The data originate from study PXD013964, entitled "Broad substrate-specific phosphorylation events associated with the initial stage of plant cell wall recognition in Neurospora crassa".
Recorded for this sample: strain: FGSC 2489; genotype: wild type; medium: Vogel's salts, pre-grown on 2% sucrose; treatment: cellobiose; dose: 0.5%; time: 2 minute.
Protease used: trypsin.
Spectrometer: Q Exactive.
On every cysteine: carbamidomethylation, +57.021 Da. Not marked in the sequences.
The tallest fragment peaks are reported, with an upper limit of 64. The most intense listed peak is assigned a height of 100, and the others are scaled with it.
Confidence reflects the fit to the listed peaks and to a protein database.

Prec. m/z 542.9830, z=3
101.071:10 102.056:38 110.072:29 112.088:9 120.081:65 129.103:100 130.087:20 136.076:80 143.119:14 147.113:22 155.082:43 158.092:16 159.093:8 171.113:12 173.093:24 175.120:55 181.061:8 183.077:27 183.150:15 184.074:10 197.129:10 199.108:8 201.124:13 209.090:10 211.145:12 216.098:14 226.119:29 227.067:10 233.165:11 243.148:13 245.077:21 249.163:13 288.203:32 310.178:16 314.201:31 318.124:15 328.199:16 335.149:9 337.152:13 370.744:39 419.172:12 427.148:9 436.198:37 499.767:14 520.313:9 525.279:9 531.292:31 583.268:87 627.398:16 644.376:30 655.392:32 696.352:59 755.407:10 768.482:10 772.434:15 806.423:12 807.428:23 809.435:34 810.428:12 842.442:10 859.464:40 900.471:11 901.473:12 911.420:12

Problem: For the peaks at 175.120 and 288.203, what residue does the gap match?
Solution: The difference is 113.083, which corresponds to leucine or isoleucine (L/I), residue mass 113.084.

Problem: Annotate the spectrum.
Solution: 175.120 y1, 288.203 y2, 531.292 y4, 644.376 y5, 772.434 y6, 859.464 y7, 655.392 b5, 328.199 b5^2, 768.482 b6, 158.092 y1-NH3, 755.407 y6-NH3, 842.442 y7-NH3, 525.279 b4-NH3, 627.398 a5, 101.071 Q immonium, 102.056 E immonium, 112.088 R-NH3 immonium

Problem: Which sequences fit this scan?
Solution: KRQELISQLNEIR
Confidence: 99%

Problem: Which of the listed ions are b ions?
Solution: b5 and b6.

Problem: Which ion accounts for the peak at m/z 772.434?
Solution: The signal at m/z 772.434 corresponds to y6, namely the last 6 residues (QLNEIR), charge 1+.